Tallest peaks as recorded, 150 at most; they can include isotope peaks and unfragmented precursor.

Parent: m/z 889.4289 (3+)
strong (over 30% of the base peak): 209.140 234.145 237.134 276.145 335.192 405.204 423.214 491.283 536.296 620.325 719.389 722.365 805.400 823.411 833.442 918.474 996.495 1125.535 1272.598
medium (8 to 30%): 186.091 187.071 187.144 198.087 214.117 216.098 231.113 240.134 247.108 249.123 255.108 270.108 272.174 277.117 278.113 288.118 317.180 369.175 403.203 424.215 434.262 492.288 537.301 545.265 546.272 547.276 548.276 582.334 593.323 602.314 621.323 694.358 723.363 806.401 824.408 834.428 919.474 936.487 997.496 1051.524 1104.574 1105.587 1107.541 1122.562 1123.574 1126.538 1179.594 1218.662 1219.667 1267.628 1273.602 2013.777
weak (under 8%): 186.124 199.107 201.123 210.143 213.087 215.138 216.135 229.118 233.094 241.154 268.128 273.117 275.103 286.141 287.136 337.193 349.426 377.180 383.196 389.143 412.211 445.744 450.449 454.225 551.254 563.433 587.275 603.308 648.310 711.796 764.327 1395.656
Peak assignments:
mz,ion
186.124,int(NV-CO)
187.071,int(GE)
187.144,int(TI-CO)
198.087,int(SQ-H2O)
201.123,int(VT)
209.140,a2+
210.143,a2+ M+1
214.117,int(NV)
215.138,int(TI)
216.098,int(SQ)
216.135,y2-H2O+
229.118,int(IN(+0.98))
234.145,y2+
237.134,b2+
249.123,int(FE-CO)
255.108,int(GSQ-H2O)
268.128,int(VEG-H2O)
270.108,int(GET-H2O)
273.117,int(GSQ)
277.117,int(FE)
278.113,int(YN)
286.141,int(VEG)
288.118,int(GET)
317.180,y3-H2O+
335.192,y3+
377.180,int(YNV)
403.203,b7-H2O++
405.204,b3-H2O+
412.211,b7++
423.214,b3+
424.215,b3+ M+1
434.262,y4+
491.283,y5+
492.288,y5+ M+1
536.296,b4+
537.301,b4+ M+1
593.323,b5+
602.314,y6-H2O+
603.308,y6-NH3+
620.325,y6+
621.323,y6+ M+1
719.389,y7+
722.365,b6+
723.363,b6+ M+1
805.400,b7-H2O+
806.401,b7-H2O+ M+1
823.411,b7+
824.408,b7+ M+1
833.442,y8+
918.474,b8-H2O+
919.474,b8-H2O+ M+1
936.487,b8+
996.495,y9+
997.496,y9+ M+1
1051.524,b9+
1107.541,y10-H2O+
1122.562,b10+
1123.574,b10+ M+1
1125.535,y10+
1126.538,y10+ M+1
1179.594,b11+
1272.598,y11+
1273.602,y11+ M+1
Candidate: HVWLGETIN(+0.98)AGSQFEYNVEGVTSK, probability 0.99
Modified residues: deamidation on N9
Precursor error: -0.4 ppm
Matched intensity: 79%
Protein: Collagen alpha-2(I) chain (COL1A2, P08123)
Neutral mass: 2665.265 Da

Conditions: The sample material stems from Homo sapiens. Experimental condition: health: Merkel cell carcinoma; material: extracellular vesicles (exosomes) from cell culture; strain: MCC13. The sample was digested using trypsin. The data were collected using HCD fragmentation.